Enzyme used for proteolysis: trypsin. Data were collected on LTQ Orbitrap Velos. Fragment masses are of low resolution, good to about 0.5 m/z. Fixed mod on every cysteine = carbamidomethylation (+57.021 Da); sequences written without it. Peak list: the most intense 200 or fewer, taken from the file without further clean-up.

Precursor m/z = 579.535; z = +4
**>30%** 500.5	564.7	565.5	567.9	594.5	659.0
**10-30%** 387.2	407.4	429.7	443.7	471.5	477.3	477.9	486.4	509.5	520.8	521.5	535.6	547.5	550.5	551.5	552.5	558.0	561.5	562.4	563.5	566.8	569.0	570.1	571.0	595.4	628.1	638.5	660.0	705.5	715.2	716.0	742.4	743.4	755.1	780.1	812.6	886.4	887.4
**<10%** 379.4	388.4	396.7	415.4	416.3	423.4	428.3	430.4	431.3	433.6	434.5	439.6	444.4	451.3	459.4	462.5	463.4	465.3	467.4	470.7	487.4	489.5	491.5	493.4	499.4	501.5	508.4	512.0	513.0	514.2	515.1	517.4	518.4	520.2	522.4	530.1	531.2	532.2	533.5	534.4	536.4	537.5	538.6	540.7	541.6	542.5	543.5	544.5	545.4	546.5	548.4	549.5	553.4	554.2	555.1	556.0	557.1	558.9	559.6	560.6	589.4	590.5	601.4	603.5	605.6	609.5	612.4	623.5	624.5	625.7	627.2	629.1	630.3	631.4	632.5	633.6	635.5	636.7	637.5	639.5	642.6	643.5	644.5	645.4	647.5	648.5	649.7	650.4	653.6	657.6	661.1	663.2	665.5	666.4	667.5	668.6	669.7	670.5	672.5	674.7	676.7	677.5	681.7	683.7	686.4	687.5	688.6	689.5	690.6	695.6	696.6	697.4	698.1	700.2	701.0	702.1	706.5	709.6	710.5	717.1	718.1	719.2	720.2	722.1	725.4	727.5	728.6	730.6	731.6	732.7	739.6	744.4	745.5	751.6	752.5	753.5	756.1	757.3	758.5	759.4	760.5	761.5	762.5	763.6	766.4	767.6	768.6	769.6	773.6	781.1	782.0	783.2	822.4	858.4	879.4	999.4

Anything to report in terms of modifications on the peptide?
None to report.

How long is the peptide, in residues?
20 residues in total.

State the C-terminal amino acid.
Residue: lysine (K).

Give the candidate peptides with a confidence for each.
#1 IHTFEEEIEFVQGLNHSTGK (prob. 99%)

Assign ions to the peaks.
* 443.7 = b7 2+
* 500.5 = b8 2+
* 520.8 = y10 2+
* 564.7 = b9 2+
* 594.5 = y11 2+
* 638.5 = b10 2+
* 659.0 = y12 2+
* 780.1 = y14 2+
* 886.4 = b7
* 887.4 = b7 isotope

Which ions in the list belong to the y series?
y10, y11, y12 and y14.

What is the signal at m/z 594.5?
At m/z 594.5: y11 2+, corresponding to the last 11 residues (FVQGLNHSTGK), charge 2+.

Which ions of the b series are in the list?
b7, b8, b9 and b10.

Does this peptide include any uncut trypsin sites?
There are none.